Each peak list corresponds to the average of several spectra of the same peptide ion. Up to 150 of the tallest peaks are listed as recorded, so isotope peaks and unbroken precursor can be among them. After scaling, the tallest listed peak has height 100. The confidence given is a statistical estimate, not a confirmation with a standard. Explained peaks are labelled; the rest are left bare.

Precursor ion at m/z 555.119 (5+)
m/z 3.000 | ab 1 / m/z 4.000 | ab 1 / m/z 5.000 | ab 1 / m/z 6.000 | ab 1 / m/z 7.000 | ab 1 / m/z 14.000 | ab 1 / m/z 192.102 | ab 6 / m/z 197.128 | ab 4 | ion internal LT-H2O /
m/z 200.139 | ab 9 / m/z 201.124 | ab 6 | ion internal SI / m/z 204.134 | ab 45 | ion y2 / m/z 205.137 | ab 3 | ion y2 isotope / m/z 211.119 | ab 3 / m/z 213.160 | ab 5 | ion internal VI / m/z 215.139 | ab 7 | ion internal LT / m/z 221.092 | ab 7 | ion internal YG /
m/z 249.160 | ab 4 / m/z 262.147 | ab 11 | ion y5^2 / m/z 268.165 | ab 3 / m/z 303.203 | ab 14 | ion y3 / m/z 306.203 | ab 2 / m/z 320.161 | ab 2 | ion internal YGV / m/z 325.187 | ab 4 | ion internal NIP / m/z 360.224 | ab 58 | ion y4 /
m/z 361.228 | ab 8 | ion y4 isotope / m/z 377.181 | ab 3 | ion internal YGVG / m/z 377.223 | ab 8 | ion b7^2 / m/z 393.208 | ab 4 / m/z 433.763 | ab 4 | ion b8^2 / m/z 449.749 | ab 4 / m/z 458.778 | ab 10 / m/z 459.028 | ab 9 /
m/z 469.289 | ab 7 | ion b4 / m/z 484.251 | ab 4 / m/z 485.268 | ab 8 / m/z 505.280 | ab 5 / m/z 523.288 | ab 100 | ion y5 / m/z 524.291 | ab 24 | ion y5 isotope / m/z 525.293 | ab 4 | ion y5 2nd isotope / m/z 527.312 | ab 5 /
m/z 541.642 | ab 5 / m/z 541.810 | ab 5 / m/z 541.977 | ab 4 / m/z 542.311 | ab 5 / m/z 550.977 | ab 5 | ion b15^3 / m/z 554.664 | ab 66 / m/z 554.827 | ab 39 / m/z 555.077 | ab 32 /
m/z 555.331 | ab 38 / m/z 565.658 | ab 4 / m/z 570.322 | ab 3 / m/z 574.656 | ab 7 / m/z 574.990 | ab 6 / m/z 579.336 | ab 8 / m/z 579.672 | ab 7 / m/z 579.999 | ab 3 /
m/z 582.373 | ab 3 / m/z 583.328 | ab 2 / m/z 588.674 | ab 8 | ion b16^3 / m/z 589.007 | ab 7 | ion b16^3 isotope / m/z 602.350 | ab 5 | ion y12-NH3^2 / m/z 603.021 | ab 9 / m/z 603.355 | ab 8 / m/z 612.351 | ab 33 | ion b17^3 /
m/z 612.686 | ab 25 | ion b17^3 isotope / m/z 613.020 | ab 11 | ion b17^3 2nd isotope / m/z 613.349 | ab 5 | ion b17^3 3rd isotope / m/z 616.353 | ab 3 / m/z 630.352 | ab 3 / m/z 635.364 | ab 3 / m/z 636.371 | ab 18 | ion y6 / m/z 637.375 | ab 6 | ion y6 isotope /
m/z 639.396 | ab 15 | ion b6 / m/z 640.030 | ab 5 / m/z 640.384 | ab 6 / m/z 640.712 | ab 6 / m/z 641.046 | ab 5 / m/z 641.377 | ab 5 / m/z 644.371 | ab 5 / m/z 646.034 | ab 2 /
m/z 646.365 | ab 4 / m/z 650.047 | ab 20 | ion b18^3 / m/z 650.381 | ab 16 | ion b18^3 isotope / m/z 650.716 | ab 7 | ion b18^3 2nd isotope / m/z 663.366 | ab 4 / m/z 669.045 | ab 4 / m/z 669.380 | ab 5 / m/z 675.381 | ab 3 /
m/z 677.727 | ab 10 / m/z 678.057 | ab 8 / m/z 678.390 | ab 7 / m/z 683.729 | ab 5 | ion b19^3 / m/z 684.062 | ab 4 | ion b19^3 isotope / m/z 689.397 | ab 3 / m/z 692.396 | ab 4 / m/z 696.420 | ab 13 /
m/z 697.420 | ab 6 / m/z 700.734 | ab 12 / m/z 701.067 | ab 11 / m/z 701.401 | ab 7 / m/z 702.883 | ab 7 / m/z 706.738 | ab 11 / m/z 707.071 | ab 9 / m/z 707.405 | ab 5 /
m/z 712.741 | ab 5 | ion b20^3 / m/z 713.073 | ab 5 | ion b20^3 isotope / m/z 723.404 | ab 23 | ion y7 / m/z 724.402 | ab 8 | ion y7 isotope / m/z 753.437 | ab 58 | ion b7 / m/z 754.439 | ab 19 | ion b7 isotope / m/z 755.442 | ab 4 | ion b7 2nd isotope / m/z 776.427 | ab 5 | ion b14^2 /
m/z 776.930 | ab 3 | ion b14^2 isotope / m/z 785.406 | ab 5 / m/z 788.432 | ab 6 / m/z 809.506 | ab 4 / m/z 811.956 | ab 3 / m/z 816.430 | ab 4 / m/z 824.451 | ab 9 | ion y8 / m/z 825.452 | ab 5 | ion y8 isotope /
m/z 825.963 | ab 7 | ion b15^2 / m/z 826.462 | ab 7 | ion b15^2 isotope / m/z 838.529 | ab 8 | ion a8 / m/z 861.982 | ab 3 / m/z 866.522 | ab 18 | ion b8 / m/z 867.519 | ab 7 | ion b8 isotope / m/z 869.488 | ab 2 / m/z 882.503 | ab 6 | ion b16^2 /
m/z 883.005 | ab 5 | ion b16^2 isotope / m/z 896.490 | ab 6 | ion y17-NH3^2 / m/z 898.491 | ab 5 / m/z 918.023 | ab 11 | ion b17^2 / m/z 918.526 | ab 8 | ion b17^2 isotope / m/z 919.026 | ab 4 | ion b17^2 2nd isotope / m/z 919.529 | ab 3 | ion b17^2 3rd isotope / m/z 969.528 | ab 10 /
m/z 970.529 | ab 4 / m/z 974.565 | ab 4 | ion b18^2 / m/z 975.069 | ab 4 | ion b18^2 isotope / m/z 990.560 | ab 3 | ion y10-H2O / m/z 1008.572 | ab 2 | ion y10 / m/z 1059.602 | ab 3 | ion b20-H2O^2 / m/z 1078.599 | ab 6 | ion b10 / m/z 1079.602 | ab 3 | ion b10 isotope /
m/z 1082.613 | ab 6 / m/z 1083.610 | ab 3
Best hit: (+57.02)-ARIAGINIPDHKHAVIALTSIYGVGK (almost certain, 99%)
Modifications: carbamidomethylation on the N-terminus | Matched intensity: 58% | Cleavages seen: 16 of 25 | From protein: Small ribosomal subunit protein uS13 (rpsM, P0A7S9)

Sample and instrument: Material from Escherichia coli was analysed. Dissociation method: HCD.